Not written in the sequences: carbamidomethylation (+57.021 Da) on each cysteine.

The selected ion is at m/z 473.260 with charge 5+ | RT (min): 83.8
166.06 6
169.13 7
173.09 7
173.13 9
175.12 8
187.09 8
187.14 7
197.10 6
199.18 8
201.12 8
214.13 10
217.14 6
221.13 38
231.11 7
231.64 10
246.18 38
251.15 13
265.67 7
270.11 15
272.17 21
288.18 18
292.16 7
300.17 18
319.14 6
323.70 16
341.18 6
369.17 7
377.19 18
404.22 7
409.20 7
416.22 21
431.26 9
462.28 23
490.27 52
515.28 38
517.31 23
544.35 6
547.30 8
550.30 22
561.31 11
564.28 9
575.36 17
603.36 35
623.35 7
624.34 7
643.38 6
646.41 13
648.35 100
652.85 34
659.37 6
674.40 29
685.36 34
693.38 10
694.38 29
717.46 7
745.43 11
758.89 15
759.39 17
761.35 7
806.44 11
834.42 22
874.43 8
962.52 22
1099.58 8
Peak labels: 246.18 y2 | 515.28 y5 | 806.44 y7 | 962.52 y9 | 1099.58 y10 | 550.30 y10^2+ | 685.36 y13^2+ | 758.89 y14^2+ | 214.13 b2 | 377.19 b3 | 490.27 b4 | 603.36 b5 | 674.40 b6 | 745.43 b7 | 197.10 b2-17 | 462.28 a4 | 575.36 a5 | 173.09 internal-AT | 270.11 internal-PGN(+0.98) | 292.16 internal-YK | 319.14 internal-FGN | 369.17 internal-PGN(+0.98)V | 759.39 y14^2+ 13C
Proposed peptide: GRYLLAATFGNVHGVYKPGN(+0.98)VK
P(correct): 0.98
Modified residues: deamidation on N20
Backbone bonds with an ion: 13 of 21
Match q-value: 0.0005
Measured neutral mass: 2361.264 Da
Order not fixed by the main ion series: G1-R2, G10-V12, G14-V15, Y16-K17, P18-N20, V21-K22

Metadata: The sample: organism: Homo sapiens; material: dental calculus (archaeological). Digestion was done with trypsin. Instrument: Q Exactive Plus; fragmentation: HCD.